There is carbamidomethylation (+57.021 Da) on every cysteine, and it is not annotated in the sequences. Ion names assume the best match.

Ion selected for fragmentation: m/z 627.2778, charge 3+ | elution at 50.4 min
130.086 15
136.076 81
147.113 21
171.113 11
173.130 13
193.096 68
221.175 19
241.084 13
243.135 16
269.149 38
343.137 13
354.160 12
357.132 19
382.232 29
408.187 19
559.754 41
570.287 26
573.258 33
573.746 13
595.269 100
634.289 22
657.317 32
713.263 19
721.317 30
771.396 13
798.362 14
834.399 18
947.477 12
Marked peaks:
y1 +K: 147.11
y4 +GM(ox)G: 408.19
y6 +PE: 634.29
y7 +S: 721.32
y8 +I: 834.40
y9 +I: 947.48
y1-NH3: 130.09
y6-CH4SO: 570.29
y7-CH4SO: 657.32
a2: 193.10
Imm-Y: 136.08
ID: GYPTDM(ox)DHIISPEGM(ox)GK
Certainty: very likely
Elemental formula: C79H122N20O29S2 | Matched intensity: 45% | Bonds covered: 6 of 16 | Source protein: UPF0371 protein SPD_0310 (SPD_0310, Q04MC1) | Residues: 145-161 | Observed mass: 1878.812 Da | Residues the ladder does not order: G1-H8, P12-E13, G14-G16

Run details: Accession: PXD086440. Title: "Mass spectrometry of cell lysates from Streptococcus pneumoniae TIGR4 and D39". The study's record names Streptococcus pneumoniae TIGR4 and Streptococcus pneumoniae D39. The peptides result from digestion with trypsin. Spectra were acquired on Q Exactive HF.